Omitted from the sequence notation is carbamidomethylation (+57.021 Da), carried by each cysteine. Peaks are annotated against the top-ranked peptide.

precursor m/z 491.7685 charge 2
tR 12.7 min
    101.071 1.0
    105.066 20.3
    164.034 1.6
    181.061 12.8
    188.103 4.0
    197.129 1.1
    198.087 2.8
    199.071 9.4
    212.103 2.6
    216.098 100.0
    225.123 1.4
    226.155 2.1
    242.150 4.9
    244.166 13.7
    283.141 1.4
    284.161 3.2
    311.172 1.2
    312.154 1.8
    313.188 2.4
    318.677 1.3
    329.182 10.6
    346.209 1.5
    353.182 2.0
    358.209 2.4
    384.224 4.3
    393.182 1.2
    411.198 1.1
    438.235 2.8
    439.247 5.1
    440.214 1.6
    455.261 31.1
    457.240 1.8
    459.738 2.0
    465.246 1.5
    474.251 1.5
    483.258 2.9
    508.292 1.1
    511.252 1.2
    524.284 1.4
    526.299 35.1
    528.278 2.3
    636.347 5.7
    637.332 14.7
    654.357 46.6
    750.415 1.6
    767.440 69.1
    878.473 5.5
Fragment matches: 244.166 is y2+, 358.209 is y3+, 455.261 is y4+, 526.299 is y5+, 654.357 is y6+, 767.440 is y7+, 384.224 is y7++, 216.098 is b2+, 329.182 is b3+, 457.240 is b4+, 528.278 is b5+, 226.155 is y2-H2O+, 438.235 is y4-NH3+, 637.332 is y6-NH3+, 750.415 is y7-NH3+, 878.473 is y8-NH3+, 198.087 is b2-H2O+, 199.071 is b2-NH3+, 311.172 is b3-H2O+, 312.154 is b3-NH3+, 440.214 is b4-NH3+, 511.252 is b5-NH3+, 188.103 is a2+, 483.258 is prec-NH3++, 212.103 is internal PN, 242.150 is internal QI, 283.141 is internal APN, 313.188 is internal IQA, 411.198 is internal QAPN, 101.071 is immonium Q
Top candidate: SQIQAPNPK - secure
Calculated mass: 981.5243 Da
Precursor error: -1.9 ppm
Share of listed intensity explained: 86%
Cleavages seen: 6 of 8
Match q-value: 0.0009
From protein: Semenogelin-1 (SEMG1, P04279)
Protein positions: 386-394
Residues the ladder does not order: S1-Q2, P8-K9

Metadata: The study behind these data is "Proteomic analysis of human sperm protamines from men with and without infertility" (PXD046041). Taxon: Homo sapiens. Conditions of this sample: material: sperm; extract: acid-extracted protamines, gel bands of protamine 1 and 2. Enzymatic digestion was performed using trypsin. Instrument | Orbitrap Fusion Lumos.